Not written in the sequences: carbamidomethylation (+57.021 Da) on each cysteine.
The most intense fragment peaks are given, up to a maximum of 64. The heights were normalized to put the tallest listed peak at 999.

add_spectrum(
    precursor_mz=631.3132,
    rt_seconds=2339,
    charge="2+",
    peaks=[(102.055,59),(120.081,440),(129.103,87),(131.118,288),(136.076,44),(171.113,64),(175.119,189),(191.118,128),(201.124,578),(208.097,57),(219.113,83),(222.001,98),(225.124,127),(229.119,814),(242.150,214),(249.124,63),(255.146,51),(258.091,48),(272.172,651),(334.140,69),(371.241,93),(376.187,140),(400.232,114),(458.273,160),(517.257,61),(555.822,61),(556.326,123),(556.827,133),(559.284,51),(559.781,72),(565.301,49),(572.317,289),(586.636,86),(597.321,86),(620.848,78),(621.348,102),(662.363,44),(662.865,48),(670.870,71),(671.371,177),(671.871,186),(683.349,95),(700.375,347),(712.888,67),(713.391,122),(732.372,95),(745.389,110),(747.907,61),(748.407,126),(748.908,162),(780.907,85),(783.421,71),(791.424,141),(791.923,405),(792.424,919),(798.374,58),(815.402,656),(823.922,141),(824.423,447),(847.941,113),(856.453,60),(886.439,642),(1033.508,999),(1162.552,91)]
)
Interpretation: VEFADQNSVPR
Probability: 99%
Modified residues: none
Molecular formula: C54H84N16O19
Monoisotopic mass: 1260.6099 Da
Cleavages seen: 10 of 10
Protein: Splicing regulatory glutamine/lysine-rich protein 1 (SREK1, Q8WXA9)
Position in protein: 111-121
Protein's organism: Homo sapiens
Observed mass: 1260.612 Da
Residues the ladder does not order: none
Identified fragments: imm(E) at 102.055; imm(F) at 120.081; y1 at 175.119; int(FA-CO) at 191.118; a2 at 201.124; int(FA) at 219.113; b2 at 229.119; y2-NH3 at 255.146; y2 at 272.172; int(FAD) at 334.140; y3 at 371.241; b3 at 376.187; y4 at 458.273; y9++ at 517.257; y5 at 572.317; y6-NH3 at 683.349; y6 at 700.375; y7-NH3 at 798.374; y7 at 815.402; y8 at 886.439; y9 at 1033.508; y10 at 1162.552

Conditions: The material is from Homo sapiens. Sample details: material: bladder tissue; method: LC-MS/MS, Q Exactive HF. The experiment used HCD for fragmentation.